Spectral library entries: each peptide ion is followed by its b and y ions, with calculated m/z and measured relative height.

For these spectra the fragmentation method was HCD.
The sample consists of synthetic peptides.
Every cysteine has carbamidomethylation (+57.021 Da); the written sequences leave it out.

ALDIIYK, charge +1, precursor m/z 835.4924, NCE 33
147.113: 10 (y(1))
185.128: 10 (b(2))
300.155: 100 (b(3))
310.176: 37 (y(2))
413.239: 66 (b(4))
423.260: 21 (y(3))
526.324: 11 (b(5))
536.344: 10 (y(4))
651.371: 5 (y(5))
689.387: 2 (b(6))
764.455: 1 (y(6))

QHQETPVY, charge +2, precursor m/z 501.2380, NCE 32
182.081: 100 (y(1))
266.125: 23 (b(2))
281.150: 8 (y(2))
312.640: 13 (b(5)++)
361.167: 16 (b(6)++)
378.202: 11 (y(3))
394.183: 12 (b(3))
523.226: 20 (b(4))
624.274: 85 (b(5))
820.395: 19 (b(7))

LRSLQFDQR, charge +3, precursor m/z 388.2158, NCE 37
175.119: 53 (y(1))
270.192: 23 (b(2))
303.178: 100 (y(2))
357.224: 43 (b(3))
418.204: 27 (y(3))
470.309: 29 (b(4))
565.273: 28 (y(4))
598.367: 13 (b(5))
693.331: 2 (y(5))

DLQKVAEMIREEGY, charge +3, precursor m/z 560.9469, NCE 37
182.081: 100 (y(1))
229.118: 41 (b(2))
239.103: 42 (y(2))
357.177: 30 (b(3))
485.272: 11 (b(4))
584.340: 34 (b(5))
592.826: 4 (b(10)++)
653.289: 61 (y(5))
655.377: 17 (b(6))
657.348: 4 (b(11)++)
662.832: 6 (y(11)++)
721.869: 8 (b(12)++)
750.380: 8 (b(13)++)
766.373: 72 (y(6))
784.420: 18 (b(7))
897.413: 49 (y(7))
915.460: 4 (b(8))
1026.456: 23 (y(8))
1097.493: 28 (y(9))
1196.562: 18 (y(10))

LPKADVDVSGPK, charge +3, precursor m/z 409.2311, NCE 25
244.166: 3 (y(2))
263.155: 3 (b(5)++)
301.187: 6 (y(3))
370.203: 6 (b(7)++)
388.219: 24 (y(4))
487.287: 13 (y(5))
508.275: 14 (y(10)++)
525.303: 5 (b(5))
556.801: 100 (y(11)++)
602.314: 16 (y(6))
624.372: 3 (b(6))
701.383: 3 (y(7))
739.398: 11 (b(7))
816.410: 4 (y(8))
887.447: 20 (y(9))
1015.542: 2 (y(10))

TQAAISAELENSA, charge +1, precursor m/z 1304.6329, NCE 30
230.114: 7 (b(2))
291.130: 6 (y(3))
301.151: 35 (b(3))
372.188: 100 (b(4))
485.272: 34 (b(5))
572.304: 15 (b(6))
643.341: 12 (b(7))
772.384: 35 (b(8))
885.468: 8 (b(9))

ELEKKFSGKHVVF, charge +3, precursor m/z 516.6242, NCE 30
166.086: 100 (y(1))
243.134: 9 (b(2))
265.155: 39 (y(2))
364.223: 5 (y(3))
372.177: 2 (b(3))
387.219: 4 (y(7)++)
460.753: 4 (y(8)++)
501.282: 7 (y(4))
524.295: 2 (b(9)++)
524.801: 6 (y(9)++)
588.848: 12 (y(10)++)
592.825: 8 (b(10)++)
628.366: 27 (b(5))
629.377: 2 (y(5))
642.359: 61 (b(11)++)
653.369: 23 (y(11)++)
686.398: 5 (y(6))
691.893: 45 (b(12)++)
709.911: 5 (y(12)++)
773.430: 7 (y(7))
920.499: 4 (y(8))
1048.594: 3 (y(9))

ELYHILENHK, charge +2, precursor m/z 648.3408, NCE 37
147.113: 45 (y(1))
243.134: 61 (b(2))
284.172: 61 (y(2))
398.215: 44 (y(3))
406.197: 4 (b(3))
445.746: 54 (y(7)++)
527.257: 35 (y(4))
543.256: 71 (b(4))
575.288: 13 (b(9)++)
640.341: 100 (y(5))
656.340: 46 (b(5))
753.425: 90 (y(6))
769.424: 16 (b(6))
890.484: 44 (y(7))
898.467: 15 (b(7))
1012.510: 10 (b(8))
1053.548: 14 (y(8))

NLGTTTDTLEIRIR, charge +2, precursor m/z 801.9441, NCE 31
175.119: 75 (y(1))
228.134: 50 (b(2))
450.785: 100 (y(7)++)
557.388: 50 (y(4))
688.381: 50 (y(12)++)
900.562: 50 (y(7))

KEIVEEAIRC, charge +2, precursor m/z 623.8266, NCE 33
179.048: 24 (y(1))
258.145: 38 (b(2))
335.150: 17 (y(2))
371.229: 47 (b(3))
448.234: 12 (y(3))
470.297: 17 (b(4))
519.271: 36 (y(4))
534.806: 12 (b(9)++)
599.340: 7 (b(5))
648.313: 48 (y(5))
728.383: 3 (b(6))
777.356: 95 (y(6))
799.420: 3 (b(7))
876.424: 100 (y(7))
912.504: 2 (b(8))
989.508: 90 (y(8))
1118.551: 59 (y(9))